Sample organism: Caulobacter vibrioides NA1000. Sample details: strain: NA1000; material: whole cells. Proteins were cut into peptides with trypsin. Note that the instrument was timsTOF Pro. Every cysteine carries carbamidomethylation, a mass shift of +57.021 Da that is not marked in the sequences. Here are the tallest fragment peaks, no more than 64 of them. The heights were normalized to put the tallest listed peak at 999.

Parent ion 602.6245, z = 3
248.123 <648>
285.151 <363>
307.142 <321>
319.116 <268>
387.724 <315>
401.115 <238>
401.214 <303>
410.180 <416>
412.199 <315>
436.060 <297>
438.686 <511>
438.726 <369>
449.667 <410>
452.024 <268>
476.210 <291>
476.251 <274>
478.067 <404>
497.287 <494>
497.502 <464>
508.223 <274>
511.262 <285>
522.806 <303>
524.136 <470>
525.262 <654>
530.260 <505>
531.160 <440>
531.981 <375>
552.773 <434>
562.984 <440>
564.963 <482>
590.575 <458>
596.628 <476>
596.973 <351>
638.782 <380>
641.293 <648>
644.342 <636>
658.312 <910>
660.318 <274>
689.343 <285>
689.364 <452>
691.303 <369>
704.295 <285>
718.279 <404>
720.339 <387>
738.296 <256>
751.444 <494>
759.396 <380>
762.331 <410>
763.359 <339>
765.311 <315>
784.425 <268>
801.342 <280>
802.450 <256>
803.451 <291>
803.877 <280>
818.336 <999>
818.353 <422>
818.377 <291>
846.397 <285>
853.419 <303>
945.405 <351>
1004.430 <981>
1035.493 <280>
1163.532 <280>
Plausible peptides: {"FKNADLIWCQEEPR": "90%"}
PTMs: only the fixed ones
Elemental formula: C80H120N22O24S
Calculated monoisotopic mass: 1804.8567 Da
Mass error: -2.8 ppm
Marked peaks:
* 401.214 = y3
* 530.260 = y4
* 658.312 = y5
* 818.353 = y6
* 1004.430 = y7
* 689.364 = b6
* 802.450 = b7
* 641.293 = y5-NH3
* 596.628 = precursor-H2O^3